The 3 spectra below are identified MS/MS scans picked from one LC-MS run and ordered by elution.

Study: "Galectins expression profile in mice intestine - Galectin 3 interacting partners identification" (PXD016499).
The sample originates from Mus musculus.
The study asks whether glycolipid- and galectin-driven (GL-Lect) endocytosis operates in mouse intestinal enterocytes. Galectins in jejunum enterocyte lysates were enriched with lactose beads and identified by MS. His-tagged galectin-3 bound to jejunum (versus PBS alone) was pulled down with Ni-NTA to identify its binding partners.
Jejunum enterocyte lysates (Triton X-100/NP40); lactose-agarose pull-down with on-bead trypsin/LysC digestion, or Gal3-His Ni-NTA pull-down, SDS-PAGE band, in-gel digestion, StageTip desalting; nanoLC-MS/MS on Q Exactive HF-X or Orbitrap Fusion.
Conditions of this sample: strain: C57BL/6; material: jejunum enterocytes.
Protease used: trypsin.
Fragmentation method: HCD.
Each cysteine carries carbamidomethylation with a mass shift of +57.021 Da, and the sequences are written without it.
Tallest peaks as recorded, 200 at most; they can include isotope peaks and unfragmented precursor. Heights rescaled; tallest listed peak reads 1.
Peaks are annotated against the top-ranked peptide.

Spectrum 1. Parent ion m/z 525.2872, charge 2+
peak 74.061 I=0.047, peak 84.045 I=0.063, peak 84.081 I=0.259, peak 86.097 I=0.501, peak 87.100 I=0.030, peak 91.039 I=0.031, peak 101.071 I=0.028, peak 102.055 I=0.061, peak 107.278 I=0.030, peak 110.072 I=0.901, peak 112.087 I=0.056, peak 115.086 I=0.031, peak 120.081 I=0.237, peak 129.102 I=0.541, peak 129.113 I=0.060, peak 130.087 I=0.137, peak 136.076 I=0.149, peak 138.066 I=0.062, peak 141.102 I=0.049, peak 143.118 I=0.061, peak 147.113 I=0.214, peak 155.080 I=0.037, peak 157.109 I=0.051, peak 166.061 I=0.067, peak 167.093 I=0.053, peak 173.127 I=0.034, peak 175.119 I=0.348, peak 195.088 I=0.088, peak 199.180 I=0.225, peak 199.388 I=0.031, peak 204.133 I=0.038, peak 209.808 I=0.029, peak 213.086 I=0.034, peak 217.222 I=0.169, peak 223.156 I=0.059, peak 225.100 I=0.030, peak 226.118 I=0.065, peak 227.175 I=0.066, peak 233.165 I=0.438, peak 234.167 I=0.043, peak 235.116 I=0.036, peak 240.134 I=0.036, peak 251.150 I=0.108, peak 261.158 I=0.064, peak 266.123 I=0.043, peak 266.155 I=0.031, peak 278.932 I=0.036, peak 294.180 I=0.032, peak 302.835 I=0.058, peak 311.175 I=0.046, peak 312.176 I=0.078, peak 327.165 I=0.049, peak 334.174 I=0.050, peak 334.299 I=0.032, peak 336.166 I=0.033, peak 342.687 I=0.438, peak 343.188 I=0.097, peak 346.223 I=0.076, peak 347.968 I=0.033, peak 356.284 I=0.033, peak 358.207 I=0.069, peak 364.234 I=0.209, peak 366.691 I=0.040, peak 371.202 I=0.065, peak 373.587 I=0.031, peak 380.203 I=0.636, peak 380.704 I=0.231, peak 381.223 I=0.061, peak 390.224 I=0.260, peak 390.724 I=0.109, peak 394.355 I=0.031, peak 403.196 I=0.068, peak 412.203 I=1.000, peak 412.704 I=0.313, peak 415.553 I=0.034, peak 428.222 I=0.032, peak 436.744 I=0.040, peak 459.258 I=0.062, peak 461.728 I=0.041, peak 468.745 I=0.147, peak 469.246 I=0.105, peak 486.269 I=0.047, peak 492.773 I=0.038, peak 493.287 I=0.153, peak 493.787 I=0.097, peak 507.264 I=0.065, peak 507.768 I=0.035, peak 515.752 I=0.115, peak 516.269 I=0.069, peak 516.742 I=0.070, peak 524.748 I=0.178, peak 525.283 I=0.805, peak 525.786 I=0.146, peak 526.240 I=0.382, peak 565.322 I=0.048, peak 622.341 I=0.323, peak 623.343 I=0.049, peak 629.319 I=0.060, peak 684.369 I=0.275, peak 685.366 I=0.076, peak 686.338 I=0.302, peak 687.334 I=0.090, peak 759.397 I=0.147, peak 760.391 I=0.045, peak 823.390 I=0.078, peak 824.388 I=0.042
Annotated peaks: 175.12 is y1; 312.18 is y2; 629.32 is y5; 686.34 is y6; 412.20 is y7(2+); 468.75 is y8(2+); 227.18 is b2; 364.23 is b3; 157.11 is y1-H2O; 565.32 is y5-CH4SO; 622.34 is y6-CH4SO; 759.40 is y7-CH4SO; 380.20 is y7-CH4SO(2+); 436.74 is y8-CH4SO(2+); 346.22 is b3-H2O; 199.18 is a2; 493.29 is p-CH4SO(2+); 86.10 is immonium L/I; 110.07 is immonium H; 112.09 is immonium R-NH3; 129.11 is immonium R; 87.10 is immonium L/I M+1; 380.70 is y7-CH4SO(2+) M+1; 412.70 is y7(2+) M+1; 469.25 is y8(2+) M+1; 493.79 is p-CH4SO(2+) M+1; 623.34 is y6-CH4SO M+1
Call: ILHGGM(+15.99)IHR
Estimated confidence: confident
Molecular formula: C45H76N16O11S; Neutral mass: 1048.560 Da

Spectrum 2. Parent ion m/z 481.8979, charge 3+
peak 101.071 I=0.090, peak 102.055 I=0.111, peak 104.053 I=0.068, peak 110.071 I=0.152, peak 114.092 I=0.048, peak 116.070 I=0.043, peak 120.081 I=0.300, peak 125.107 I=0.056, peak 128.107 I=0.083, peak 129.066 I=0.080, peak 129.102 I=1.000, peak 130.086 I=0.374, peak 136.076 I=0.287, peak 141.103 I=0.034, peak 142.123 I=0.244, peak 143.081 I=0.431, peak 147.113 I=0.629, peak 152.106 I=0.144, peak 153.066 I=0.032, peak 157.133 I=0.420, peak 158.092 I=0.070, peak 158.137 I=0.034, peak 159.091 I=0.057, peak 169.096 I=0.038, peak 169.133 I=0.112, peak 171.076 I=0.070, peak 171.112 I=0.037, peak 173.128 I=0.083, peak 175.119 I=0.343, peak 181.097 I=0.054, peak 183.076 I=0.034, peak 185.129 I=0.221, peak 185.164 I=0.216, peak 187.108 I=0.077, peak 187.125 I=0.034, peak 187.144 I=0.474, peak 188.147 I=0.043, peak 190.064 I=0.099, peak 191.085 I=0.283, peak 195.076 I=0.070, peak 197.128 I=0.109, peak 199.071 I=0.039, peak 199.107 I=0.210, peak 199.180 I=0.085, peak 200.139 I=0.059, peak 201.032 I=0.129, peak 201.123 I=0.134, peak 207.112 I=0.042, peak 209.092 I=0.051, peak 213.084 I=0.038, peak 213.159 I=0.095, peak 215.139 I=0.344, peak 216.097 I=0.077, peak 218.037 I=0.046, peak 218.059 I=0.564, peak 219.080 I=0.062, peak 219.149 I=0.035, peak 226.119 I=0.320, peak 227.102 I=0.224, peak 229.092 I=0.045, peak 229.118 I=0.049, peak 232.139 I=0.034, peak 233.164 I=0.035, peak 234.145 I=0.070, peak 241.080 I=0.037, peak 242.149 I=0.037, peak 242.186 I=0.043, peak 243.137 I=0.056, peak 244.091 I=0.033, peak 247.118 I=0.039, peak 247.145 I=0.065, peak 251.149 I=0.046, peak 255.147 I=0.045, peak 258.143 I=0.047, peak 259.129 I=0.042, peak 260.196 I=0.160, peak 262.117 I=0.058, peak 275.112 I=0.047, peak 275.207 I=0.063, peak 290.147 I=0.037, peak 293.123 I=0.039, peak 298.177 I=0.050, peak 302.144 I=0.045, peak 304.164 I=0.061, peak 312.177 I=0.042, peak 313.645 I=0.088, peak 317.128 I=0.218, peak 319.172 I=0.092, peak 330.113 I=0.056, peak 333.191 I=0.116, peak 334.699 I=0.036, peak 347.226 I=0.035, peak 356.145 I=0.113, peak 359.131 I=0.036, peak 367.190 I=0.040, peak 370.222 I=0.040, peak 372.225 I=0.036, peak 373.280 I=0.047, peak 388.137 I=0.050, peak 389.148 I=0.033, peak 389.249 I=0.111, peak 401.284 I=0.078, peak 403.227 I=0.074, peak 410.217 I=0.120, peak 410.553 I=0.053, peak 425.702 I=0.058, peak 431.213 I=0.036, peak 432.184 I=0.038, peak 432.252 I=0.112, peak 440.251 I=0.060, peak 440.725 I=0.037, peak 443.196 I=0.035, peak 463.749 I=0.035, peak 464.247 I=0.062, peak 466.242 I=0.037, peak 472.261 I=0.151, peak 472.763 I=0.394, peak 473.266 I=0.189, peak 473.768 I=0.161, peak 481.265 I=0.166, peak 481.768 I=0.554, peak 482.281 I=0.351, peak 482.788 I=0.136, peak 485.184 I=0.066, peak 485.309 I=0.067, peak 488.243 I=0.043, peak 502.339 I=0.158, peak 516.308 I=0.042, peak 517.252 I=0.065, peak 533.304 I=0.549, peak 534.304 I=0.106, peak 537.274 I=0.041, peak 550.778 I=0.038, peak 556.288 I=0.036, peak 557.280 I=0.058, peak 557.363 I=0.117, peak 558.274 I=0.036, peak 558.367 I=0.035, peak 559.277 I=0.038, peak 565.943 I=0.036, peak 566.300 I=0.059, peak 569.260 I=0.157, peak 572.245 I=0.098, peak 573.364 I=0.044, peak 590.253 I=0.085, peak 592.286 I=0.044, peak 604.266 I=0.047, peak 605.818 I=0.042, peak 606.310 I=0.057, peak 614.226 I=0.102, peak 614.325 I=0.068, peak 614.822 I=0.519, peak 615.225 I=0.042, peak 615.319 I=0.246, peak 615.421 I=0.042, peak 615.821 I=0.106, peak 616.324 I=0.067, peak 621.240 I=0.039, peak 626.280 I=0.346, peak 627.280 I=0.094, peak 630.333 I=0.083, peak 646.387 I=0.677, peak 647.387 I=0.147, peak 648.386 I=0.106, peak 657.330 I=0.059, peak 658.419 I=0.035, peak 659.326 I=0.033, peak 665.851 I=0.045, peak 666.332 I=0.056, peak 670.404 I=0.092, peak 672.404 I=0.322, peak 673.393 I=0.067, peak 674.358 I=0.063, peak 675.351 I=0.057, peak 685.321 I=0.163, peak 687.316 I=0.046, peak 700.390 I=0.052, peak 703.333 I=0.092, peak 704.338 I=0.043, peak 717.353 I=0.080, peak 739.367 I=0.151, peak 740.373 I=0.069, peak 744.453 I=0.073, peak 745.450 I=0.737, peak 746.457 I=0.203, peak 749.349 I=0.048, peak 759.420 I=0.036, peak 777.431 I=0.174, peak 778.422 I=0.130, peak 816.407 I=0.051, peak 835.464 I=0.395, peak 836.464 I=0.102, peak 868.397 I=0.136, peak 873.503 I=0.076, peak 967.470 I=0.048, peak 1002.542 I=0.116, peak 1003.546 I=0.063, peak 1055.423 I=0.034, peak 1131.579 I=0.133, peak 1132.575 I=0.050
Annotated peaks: 175.12 is y1; 312.18 is y2; 569.26 is y4; 626.28 is y5; 313.65 is y5(2+); 739.37 is y6; 967.47 is y8; 216.10 is b2; 158.09 is y1-NH3; 425.70 is y7-H2O(2+); 199.07 is b2-NH3; 102.06 is immonium E; 110.07 is immonium H; 120.08 is immonium F; 627.28 is y5 M+1; 740.37 is y6 M+1
Call: TNGGFVELGPCHR
Estimated confidence: fairly confident
Molecular formula: C61H94N20O19S; Neutral mass: 1442.672 Da
Probably mixed in: GCVITISGR/2 at m/z 481.76, with 218.06 is b2; 232.14 is y2; 317.13 is b3; 319.17 is y3; 432.25 is y4; 533.30 is y5; 646.39 is y6; 745.45 is y7

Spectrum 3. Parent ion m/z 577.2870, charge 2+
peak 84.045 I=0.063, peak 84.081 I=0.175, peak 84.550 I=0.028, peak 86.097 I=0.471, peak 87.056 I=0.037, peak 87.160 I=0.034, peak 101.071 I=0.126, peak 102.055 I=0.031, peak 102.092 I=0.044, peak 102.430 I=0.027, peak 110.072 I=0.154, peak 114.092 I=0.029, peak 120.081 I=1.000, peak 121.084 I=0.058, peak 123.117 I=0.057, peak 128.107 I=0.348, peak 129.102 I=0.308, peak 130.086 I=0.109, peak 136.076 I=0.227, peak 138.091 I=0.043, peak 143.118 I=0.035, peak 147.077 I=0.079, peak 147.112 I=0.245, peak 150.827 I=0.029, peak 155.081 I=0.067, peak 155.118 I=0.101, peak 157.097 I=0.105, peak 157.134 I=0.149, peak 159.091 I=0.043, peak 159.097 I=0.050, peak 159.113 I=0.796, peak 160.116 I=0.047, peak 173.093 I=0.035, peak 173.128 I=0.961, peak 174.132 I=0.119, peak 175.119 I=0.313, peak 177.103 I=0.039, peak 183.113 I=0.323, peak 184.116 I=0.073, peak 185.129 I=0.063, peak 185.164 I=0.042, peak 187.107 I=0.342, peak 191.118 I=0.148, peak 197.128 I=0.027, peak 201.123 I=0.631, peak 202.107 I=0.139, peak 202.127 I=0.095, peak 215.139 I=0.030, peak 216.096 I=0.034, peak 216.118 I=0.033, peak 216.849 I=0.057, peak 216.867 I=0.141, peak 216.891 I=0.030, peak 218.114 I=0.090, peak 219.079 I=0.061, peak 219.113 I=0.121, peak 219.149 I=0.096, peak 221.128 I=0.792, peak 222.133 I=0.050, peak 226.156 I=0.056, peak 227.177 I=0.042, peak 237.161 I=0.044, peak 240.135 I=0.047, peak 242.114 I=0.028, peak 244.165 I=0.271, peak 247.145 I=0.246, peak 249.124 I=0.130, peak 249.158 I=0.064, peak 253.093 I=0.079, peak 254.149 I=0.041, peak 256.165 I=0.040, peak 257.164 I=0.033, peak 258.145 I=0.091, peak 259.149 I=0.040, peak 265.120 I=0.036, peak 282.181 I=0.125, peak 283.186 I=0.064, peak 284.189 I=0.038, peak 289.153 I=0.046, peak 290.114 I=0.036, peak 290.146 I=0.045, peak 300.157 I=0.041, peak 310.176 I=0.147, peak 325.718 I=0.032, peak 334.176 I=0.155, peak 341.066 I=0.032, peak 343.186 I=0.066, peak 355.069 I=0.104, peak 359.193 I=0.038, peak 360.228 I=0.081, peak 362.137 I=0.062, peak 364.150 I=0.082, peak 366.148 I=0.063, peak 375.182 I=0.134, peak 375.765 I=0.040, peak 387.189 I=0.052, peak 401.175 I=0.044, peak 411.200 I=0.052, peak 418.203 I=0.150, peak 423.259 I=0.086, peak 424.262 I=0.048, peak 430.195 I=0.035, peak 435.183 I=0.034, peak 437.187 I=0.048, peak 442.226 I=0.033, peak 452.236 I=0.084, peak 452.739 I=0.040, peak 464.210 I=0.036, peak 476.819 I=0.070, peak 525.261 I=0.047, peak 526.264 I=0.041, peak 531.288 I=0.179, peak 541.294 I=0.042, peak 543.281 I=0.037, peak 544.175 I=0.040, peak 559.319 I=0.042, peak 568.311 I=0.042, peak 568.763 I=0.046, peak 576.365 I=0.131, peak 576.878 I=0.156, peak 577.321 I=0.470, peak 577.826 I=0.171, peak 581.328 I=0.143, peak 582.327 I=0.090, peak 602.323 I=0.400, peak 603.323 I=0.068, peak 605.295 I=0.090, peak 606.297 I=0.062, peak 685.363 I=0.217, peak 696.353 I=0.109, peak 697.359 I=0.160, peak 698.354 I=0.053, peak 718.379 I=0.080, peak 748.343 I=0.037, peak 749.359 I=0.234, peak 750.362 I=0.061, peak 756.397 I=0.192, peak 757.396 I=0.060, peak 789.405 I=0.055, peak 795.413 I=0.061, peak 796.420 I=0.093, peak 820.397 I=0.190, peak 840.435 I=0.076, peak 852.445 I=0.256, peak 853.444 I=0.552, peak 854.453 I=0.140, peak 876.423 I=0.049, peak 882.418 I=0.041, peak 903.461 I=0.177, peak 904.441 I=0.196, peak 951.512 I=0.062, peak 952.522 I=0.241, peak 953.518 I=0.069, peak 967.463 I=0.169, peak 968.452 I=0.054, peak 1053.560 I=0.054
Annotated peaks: 175.12 is y1; 290.15 is y2; 418.20 is y3; 531.29 is y4; 602.32 is y5; 749.36 is y6; 375.18 is y6(2+); 820.40 is y7; 967.46 is y8; 187.11 is b2; 334.18 is b3; 401.18 is y3-NH3; 685.36 is y6-CH4SO; 343.19 is y6-CH4SO(2+); 756.40 is y7-CH4SO; 903.46 is y8-CH4SO; 525.26 is y9-NH3(2+); 159.11 is a2; 290.11 is int AM(+15.99)A; 366.15 is int FAM(+15.99); 437.19 is int FAM(+15.99)A; 84.05 is immonium Q-NH3; 86.10 is immonium L/I; 101.07 is immonium Q; 120.08 is immonium F; 121.08 is immonium F M+1; 160.12 is a2 M+1; 603.32 is y5 M+1; 750.36 is y6 M+1; 757.40 is y7-CH4SO M+1
Call: SVFAM(+15.99)ALQDR
Estimated confidence: confident
Molecular formula: C49H80N14O16S; Neutral mass: 1152.559 Da